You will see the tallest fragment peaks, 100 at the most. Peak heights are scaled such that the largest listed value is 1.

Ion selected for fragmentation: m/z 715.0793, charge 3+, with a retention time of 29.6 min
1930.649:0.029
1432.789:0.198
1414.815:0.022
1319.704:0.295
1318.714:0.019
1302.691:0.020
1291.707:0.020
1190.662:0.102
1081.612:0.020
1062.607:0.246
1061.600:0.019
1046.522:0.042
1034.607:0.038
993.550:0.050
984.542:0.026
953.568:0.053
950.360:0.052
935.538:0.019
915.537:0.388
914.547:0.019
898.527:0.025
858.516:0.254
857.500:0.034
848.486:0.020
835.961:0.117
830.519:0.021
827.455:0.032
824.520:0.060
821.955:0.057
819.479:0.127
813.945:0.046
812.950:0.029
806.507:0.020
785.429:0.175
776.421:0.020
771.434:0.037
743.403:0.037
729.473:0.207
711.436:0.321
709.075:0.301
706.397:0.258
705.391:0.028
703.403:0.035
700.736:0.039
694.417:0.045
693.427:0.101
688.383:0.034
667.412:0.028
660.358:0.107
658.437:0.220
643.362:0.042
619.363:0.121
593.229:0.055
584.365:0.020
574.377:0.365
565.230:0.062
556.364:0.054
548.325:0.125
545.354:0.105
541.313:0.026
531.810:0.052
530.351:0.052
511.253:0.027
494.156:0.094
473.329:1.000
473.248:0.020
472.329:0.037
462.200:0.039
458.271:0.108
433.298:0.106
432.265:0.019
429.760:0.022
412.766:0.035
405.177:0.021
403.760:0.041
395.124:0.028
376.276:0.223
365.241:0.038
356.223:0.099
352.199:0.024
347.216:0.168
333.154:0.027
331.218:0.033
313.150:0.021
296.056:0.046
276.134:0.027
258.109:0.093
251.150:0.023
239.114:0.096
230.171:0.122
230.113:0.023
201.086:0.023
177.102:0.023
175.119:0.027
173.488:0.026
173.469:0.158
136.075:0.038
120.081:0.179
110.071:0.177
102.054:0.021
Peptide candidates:
1. [TMT6plex]-TTLLAEGFQEIHTPK[TMT6plex] (99%)
PTMs: a TMT 6/10/11-plex tag on the N-terminus and a TMT 6/10/11-plex tag on K15
Chemical formula: C92[13C]8H161N21[15N]2O28
Theoretical neutral mass: 2142.2090 Da
Precursor error: +3.3 ppm
Backbone bonds with an ion: 14 of 14
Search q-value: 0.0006
Measured neutral mass: 2142.216 Da
Annotated peaks:
imm E 102.054
imm H 110.071
imm F 120.081
internal-AE 201.086
internal-QE-CO 230.113
intact tag 230.171
internal-HT 239.114
internal-IH 251.150
internal-QE 258.109
internal-FQ 276.134
b1 331.218
internal-GFQ 333.154
y4-H2O++ 347.216
internal-IHT 352.199
y4++ 356.223
y1 376.276
y5-H2O++ 403.760
internal-FQE 405.177
y5++ 412.766
b2 432.265
internal-EGFQ 462.200
y2 473.329
y7++ 541.313
b3 545.354
y3-H2O 556.364
y3 574.377
y9++ 643.362
b4 658.437
y4-H2O 693.427
y4-NH3 694.417
p-H2O+++ 709.075
y4 711.436
b5 729.473
y11++ 743.403
b12-H2O++ 776.421
b12++ 785.429
y5-H2O 806.507
y5 824.520
a6 830.519
b13++ 835.961
b6 858.516
b7 915.537
y6 953.568
a8 1034.607
b8 1062.607
y7 1081.612
b9 1190.662
a10 1291.707
b10-NH3 1302.691
b10 1319.704
b11 1432.789

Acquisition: The analysed material came from Chlamydomonas reinhardtii. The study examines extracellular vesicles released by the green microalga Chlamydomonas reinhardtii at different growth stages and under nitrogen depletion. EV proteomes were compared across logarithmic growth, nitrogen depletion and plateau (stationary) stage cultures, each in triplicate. Cells grown in TAP or nitrogen-free TAP under continuous light at 25 °C; extracellular vesicles isolated from culture medium and proteins analysed by LC-MS/MS on an Orbitrap Fusion. Conditions of this sample: material: extracellular vesicles from culture medium. Proteins were cut into peptides with trypsin. The spectra come from Orbitrap Fusion, and fragmentation was by HCD.